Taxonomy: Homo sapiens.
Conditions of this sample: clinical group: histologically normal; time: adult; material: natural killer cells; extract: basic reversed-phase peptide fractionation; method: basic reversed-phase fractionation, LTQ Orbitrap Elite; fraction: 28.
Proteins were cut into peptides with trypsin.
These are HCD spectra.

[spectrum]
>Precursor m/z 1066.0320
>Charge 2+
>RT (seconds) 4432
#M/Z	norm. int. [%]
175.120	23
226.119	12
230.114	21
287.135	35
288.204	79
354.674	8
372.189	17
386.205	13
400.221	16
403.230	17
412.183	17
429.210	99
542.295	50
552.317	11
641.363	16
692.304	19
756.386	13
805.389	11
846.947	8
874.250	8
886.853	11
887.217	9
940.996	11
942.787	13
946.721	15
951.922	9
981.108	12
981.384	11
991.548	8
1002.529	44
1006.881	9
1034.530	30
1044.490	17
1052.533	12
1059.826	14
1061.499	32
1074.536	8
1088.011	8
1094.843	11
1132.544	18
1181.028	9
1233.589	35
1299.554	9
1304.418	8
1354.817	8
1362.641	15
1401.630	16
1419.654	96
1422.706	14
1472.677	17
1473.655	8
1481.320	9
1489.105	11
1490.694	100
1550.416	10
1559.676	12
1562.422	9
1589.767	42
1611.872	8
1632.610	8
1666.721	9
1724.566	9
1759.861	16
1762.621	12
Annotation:
175.12  y1
288.20  y2
403.23  y3
692.30  y5
805.39  y6
1061.50  y8
1132.54  y9
1233.59  y10
1362.64  y11
1419.65  y12
1490.69  y13
1589.77  y14
1759.86  y16
372.19  b3
429.21  b4
542.30  b5
641.36  b6
386.21  y3-17
1044.49  y8-17
1472.68  y13-18
1473.66  y13-17
226.12  b2-18
412.18  b4-17
1052.53  b11-18
230.11  int(TQ)
287.14  int(TQG)
400.22  int(TQGL)
Call: (+43.01)-VTQGLVAGETAQQIC(+57.02)EDLR [99%]
Formula: C87H147N27O33S
Theoretical neutral mass: 2130.0375 Da
Matched intensity: 66%
From protein: Granulysin (GNLY, P22749)
Organism: Homo sapiens
Precursor neutral mass: 2130.049 Da